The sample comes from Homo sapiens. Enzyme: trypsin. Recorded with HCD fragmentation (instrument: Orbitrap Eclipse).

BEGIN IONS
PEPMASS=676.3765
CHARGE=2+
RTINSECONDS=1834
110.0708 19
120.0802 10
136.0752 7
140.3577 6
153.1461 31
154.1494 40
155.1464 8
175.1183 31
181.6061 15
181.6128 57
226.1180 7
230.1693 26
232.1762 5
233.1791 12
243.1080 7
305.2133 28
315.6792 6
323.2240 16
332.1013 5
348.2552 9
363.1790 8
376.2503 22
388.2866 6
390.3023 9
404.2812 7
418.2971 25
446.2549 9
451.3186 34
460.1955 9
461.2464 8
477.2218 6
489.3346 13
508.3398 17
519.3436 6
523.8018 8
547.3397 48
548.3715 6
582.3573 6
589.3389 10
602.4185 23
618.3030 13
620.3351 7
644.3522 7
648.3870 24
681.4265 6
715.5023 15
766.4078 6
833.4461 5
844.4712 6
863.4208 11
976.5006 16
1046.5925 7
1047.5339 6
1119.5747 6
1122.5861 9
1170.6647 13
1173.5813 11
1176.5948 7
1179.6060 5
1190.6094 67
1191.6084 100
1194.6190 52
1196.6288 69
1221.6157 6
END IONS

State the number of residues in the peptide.
It has 9 residues.

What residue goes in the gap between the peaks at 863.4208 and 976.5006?
The interval measures 113.0798 and matches leucine or isoleucine (L/I), residue mass 113.0841.

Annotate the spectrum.
- 175.1183: y1 +R
- 363.1790: y3 +GM
- 477.2218: y4 +N
- 863.4208: y7 +LLC[Carbamidomethyl]
- 976.5006: y8 +L
- 376.2503: b1 +[TMTpro]-A
- 489.3346: b2 +L
- 602.4185: b3 +L
- 715.5023: b4 +L
- 1046.5925: b7 +C[Carbamidomethyl]NG
- 460.1955: y4-NH3
- 348.2552: a1
- 305.2133: cleaved tag

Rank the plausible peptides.
#1 [TMTpro]-ALLLC[Carbamidomethyl]NGMR	confident, 99%

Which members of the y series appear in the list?
y1, y3, y4, y7 and y8.

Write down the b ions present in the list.
b1, b2, b3, b4 and b7.

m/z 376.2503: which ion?
m/z: 376.2503 | Ion: b1 | Description: the first residue (A), charge 1+